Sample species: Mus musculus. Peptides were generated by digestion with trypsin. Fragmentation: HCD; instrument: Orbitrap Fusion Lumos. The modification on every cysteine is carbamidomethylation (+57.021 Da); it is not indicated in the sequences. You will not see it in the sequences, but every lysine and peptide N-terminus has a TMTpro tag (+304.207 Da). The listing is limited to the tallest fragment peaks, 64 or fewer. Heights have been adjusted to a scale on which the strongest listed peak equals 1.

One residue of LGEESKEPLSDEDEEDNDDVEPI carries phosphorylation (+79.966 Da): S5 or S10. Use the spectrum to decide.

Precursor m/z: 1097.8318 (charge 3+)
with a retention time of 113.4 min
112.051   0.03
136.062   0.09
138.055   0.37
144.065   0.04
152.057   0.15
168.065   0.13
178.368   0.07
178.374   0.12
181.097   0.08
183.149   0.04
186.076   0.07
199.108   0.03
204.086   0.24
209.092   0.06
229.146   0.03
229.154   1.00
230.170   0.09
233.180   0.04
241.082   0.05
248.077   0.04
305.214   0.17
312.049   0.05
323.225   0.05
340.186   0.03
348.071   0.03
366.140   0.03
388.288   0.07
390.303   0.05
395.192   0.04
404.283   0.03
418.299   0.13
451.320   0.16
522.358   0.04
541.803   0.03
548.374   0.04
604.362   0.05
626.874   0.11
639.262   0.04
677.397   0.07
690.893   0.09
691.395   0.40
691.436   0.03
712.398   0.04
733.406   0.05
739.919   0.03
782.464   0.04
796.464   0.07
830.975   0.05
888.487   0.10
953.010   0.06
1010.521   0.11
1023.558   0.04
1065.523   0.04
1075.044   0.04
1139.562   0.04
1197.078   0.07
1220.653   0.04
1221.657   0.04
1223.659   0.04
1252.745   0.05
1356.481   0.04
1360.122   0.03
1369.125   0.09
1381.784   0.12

The modification sits at S10, so the peptide is LGEESKEPLS[Phospho]DEDEEDNDDVEPI. b6 2+ at 626.874, b7 2+ at 691.395 and b7 at 1381.784 can be matched with the modification on S10, but not with it on S5.

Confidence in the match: 99%
Annotated peaks:
m/z 229.154: y2
m/z 305.214: tag ion
m/z 340.186: y3-H2O
m/z 390.303: a1
m/z 418.299: b1
m/z 604.362: b3
m/z 626.874: b6 2+
m/z 691.395: b7 2+
m/z 733.406: b4
m/z 739.919: b8 2+
m/z 796.464: b9 2+
m/z 830.975: b10-H3PO4 2+
m/z 888.487: b11-H3PO4 2+
m/z 953.010: b12-H3PO4 2+
m/z 1010.521: b13-H3PO4 2+
m/z 1075.044: b14-H3PO4 2+
m/z 1139.562: b15-H3PO4 2+
m/z 1197.078: b16-H3PO4 2+
m/z 1252.745: b6
m/z 1369.125: b19-H3PO4 2+
m/z 1381.784: b7